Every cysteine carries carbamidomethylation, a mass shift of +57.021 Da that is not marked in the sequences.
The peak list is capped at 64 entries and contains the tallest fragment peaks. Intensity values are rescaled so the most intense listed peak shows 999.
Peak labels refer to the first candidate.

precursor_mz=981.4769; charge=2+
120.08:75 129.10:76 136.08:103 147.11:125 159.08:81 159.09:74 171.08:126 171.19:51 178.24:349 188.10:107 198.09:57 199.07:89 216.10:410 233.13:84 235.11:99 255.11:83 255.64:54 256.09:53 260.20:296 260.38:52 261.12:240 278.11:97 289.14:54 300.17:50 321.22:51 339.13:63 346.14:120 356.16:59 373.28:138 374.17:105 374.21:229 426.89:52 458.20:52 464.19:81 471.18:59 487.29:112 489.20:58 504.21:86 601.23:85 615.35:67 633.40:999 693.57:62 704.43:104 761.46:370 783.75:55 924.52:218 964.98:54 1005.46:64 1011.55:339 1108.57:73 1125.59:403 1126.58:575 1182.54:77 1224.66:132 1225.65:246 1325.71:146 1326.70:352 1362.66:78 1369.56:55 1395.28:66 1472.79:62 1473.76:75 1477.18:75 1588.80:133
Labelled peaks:
  147.11 y1 +K
  260.20 y2 +L
  373.28 y3 +I
  633.40 y5 +PY
  704.43 y6 +A
  761.46 y7 +G
  924.52 y8 +Y
  1011.55 y9 +S
  1126.58 y10 +N[Deamidated]
  1225.65 y11 +V
  1326.70 y12 +T
  1473.76 y13 +F
  1588.80 y14 +D
  216.10 b2 +NT
  374.17 b4 +GT
  489.20 b5 +D
  129.10 y1-H2O
  1108.57 y10-H2O
  198.09 b2-H2O
  199.07 b2-NH3
  255.11 b3-H2O
  256.09 b3-NH3
  356.16 b4-H2O
  471.18 b5-H2O
  188.10 a2
  159.08 TG internal
  233.13 PY-CO internal
  261.12 PY internal
  374.21 PYI internal
  487.29 PYIL internal
  120.08 immonium F
  136.08 immonium Y
Plausible peptides: {"NTGTDFTVN[Deamidated]SYGAPYILK": "fairly confident, 85%", "something else": "doubtful, 15%"}
Modified residues: deamidation on N9 | Molecular formula: C89H132N20O30 | Matched intensity: 67% | Bond coverage: 14 of 17 | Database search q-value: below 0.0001 | Source protein: Uncharacterized protein (CTI18_03575, A0A2G8IAC2) | Position in protein: 465-482 | Protein's organism: Prevotella intermedia | Stretches of unproven order: N1-T2, G3-T4, P14-Y15

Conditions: The sample was prepared from Prevotella intermedia ATCC 25611 = DSM 20706. The sample: strain: ATCC 25611. Digestion protease: trypsin. Analysis was carried out on Orbitrap Fusion Lumos.